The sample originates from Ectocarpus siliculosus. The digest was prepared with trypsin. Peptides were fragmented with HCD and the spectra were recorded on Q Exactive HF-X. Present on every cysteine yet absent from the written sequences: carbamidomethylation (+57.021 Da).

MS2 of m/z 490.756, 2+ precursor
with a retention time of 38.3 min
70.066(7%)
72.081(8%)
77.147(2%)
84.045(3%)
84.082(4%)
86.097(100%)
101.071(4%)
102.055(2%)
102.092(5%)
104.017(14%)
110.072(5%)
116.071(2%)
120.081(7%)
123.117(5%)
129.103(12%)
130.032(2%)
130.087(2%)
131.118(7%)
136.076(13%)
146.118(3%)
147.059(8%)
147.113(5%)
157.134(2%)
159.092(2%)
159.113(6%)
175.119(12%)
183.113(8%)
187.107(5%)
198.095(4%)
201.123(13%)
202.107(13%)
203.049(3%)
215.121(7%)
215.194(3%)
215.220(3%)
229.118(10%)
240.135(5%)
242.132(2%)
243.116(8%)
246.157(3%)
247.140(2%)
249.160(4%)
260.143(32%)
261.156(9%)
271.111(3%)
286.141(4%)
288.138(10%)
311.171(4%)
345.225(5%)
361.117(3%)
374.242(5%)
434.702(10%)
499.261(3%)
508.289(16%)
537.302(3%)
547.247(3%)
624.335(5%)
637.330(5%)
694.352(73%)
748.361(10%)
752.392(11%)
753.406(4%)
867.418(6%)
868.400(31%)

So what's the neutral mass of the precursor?
Take the m/z, subtract 1.00728, multiply what remains by 2, and you get 979.497 Da.

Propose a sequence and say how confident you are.
LDGASYLNK (confidence 0.99)

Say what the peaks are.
[(147.11, "y(1) +K"), (261.16, "y(2) +N"), (374.24, "y(3) +L"), (537.30, "y(4) +Y"), (624.34, "y(5) +S"), (752.39, "y(7) +GA"), (867.42, "y(8) +D"), (229.12, "b(2) +LD"), (286.14, "b(3) +G"), (129.10, "y(1)-H2O"), (130.09, "y(1)-NH3"), (201.12, "a(2)"), (84.08, "imm K-NH3"), (86.10, "imm L/I"), (136.08, "imm Y")]